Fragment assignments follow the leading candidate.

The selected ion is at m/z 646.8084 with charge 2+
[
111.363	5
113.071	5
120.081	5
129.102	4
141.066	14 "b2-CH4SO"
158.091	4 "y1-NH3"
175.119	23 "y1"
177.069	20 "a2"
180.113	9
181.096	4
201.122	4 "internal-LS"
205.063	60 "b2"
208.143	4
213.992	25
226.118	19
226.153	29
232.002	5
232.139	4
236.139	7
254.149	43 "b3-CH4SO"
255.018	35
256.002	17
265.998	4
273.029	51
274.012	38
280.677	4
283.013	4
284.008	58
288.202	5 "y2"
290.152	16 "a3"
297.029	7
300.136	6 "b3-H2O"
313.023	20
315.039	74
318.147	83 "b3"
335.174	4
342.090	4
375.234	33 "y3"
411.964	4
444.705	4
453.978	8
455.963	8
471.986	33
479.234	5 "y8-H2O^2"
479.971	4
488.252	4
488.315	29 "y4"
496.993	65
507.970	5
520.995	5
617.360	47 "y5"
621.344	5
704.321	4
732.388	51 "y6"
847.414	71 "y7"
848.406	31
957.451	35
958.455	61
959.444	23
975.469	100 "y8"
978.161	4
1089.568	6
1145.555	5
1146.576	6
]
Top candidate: M[Oxidation]GIQDDELSLR
Confidence in the match: 0.99
Modifications: oxidation on M1 | Monoisotopic mass: 1291.6078 Da | Intensity explained: 45% | Cleavages seen: 9 of 10 | Neutral mass: 1291.602 Da | Order taken from the database: M1-G2

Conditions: Derived from Homo sapiens. Fragmentation method: HCD.